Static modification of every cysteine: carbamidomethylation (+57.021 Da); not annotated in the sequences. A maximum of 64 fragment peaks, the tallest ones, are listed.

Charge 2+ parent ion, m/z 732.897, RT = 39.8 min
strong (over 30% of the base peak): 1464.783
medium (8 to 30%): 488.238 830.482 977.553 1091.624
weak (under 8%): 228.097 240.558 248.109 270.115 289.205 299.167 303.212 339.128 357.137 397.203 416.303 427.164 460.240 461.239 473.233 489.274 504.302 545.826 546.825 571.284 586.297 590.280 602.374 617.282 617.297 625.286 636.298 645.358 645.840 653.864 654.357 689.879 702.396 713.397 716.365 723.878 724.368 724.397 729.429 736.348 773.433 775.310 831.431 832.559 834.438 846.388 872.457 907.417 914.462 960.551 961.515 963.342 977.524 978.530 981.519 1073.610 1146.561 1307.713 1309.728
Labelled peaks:
303.21  y2
416.30  y3
729.43  y6
830.48  y7
977.55  y8
489.27  y8++
545.83  y9++
653.86  y11++
488.24  b5
736.35  b7
1073.61  y9-NH3
645.36  y11-NH3++
228.10  b3-H2O
357.14  b4-H2O
617.30  b6-H2O
846.39  b8-H2O
460.24  a5
723.88  parent-H2O++
724.37  parent-NH3++
1464.78  parent
Call: SASEIFTQNALRK - 99%
Explained intensity: 67%; Protein match: Uncharacterized protein (SAMN05444388_10960, A0A1M5RYY9); Position in protein: 24-36; Order not shown by the fragments: S1-A2, S3-E4, Q8-A10, R12-K13

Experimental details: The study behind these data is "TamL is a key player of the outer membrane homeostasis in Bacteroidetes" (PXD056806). Source species: Flavobacterium johnsoniae. Recorded for this sample: medium: CYE medium. Enzymatic digestion was performed using trypsin. Analysis was carried out on timsTOF Pro.